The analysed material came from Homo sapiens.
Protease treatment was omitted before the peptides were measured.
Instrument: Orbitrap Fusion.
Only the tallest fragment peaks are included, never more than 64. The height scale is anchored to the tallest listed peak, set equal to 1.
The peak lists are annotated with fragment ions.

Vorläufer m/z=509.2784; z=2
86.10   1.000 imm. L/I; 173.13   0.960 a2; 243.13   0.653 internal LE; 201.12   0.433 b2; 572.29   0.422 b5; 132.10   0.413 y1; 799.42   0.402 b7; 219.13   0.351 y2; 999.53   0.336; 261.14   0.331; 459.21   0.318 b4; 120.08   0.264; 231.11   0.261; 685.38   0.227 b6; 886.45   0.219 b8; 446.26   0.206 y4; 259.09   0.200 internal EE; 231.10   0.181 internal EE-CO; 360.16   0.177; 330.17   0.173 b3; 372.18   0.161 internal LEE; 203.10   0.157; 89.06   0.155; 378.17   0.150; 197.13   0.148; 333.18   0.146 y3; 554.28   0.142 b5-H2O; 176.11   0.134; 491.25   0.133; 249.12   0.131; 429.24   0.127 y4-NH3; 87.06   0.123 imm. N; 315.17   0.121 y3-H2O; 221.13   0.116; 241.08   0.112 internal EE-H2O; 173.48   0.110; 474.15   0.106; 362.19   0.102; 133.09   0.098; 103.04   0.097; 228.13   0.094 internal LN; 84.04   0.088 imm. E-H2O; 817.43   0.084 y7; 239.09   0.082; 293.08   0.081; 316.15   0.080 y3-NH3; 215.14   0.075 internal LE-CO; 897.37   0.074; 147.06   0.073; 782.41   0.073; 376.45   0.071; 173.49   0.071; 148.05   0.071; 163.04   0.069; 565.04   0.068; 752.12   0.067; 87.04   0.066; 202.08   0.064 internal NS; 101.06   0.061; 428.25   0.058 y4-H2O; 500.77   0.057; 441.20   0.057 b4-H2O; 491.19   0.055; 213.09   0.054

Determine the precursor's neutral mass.
1016.542 Da, from (m/z − 1.00728) × 2.

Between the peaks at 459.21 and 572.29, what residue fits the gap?
The residue mass of leucine or isoleucine (L/I) is 113.08, which matches the gap of 113.08.

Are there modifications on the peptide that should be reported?
No, there is none to report.

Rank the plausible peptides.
{"SLEEILNSI": 0.99}

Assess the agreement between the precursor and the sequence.
Calculated m/z: 509.2768; error: +3.2 ppm.

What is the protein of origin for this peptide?
Structural maintenance of chromosomes protein 4 (SMC4, Q9NTJ3), residues 57 to 65.

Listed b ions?
b2, b3, b4, b5, b6, b7 and b8.